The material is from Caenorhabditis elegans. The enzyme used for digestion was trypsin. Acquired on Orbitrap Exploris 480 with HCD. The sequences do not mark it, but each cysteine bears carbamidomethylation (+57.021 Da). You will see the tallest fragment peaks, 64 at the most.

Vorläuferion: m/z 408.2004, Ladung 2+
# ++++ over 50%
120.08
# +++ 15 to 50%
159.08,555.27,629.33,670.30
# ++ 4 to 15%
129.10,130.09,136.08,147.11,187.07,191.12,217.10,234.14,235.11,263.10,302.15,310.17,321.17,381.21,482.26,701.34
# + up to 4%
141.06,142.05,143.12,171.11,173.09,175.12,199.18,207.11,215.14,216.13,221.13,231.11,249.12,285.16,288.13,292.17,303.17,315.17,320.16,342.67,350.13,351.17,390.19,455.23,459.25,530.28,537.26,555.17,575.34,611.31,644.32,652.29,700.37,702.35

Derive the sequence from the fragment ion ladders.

In neutral form, the 2+ precursor at m/z 408.2004 has a mass of 814.386 Da.

Stepping through the y ions from the C-terminus, beginning from water plus a proton (19.018):
y1 147.11: +128.09 = K
y2 310.17: +163.06 = Y
y3 381.21: +71.04 = A
y4 482.26: +101.05 = T
y5 629.33: +147.07 = F
From the last y ion up to MH+: 186.06 = possibly W, or A + D, or E + G (order not shown)

Combined: [gap 186.06]FTAYK. These steps give only the mass of each gap.

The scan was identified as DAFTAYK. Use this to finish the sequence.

DA accounts for the 186.06 gap (calc. 186.064).
The whole peptide comes to 814.386 Da, against 814.386 measured.

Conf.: confident
Assigned peaks:
y1: 147.11
y2: 310.17
y3: 381.21
y4: 482.26
y5: 629.33
y5^2: 315.17
b2: 187.07
y1-18: 129.10
y1-17: 130.09
y2-18: 292.17
y5-18: 611.31
a2: 159.08
internal TA: 173.09
internal AY-28: 207.11
internal FT-28: 221.13
internal FT-18: 231.11
internal AY: 235.11
internal FT: 249.12
internal AFT-18: 302.15
internal AFT: 320.16
imm F: 120.08
imm Y: 136.08